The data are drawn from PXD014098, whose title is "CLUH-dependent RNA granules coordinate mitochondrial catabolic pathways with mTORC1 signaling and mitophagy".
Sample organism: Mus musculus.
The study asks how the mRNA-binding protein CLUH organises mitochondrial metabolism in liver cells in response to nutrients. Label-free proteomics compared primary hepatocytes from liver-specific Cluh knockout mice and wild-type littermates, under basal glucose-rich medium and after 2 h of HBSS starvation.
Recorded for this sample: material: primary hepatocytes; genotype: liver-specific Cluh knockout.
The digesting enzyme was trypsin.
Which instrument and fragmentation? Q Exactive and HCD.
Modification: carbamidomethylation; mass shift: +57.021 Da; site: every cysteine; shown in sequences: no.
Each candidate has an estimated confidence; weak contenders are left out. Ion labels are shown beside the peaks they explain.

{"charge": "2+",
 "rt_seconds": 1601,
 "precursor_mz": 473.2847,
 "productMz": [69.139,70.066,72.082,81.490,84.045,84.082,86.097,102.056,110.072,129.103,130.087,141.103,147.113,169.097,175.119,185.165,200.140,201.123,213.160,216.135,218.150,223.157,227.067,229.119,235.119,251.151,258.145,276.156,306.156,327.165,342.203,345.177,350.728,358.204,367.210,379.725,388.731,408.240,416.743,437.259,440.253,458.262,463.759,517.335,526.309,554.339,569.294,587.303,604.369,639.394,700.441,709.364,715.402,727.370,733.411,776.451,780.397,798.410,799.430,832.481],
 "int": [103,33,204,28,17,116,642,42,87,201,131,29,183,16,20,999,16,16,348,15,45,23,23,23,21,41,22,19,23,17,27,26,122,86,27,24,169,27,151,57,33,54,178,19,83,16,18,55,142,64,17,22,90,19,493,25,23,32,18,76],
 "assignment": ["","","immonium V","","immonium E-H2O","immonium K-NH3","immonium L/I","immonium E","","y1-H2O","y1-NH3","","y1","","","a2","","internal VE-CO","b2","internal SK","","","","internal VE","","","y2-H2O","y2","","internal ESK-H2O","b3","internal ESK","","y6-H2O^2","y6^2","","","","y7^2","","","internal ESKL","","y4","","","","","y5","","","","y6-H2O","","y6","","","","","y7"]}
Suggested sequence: LVESKLEK (prob. 99%)
Molecular formula: C42H76N10O14; Calculated monoisotopic mass: 944.5542 Da; Explained intensity: 73%; Cleavages seen: 6 of 7; Source protein: Asialoglycoprotein receptor 1 (Asgr1, P34927); Location: 103-110; Protein's organism: Mus musculus; Measured neutral mass: 944.555 Da; Stretches of unproven order: K5-L6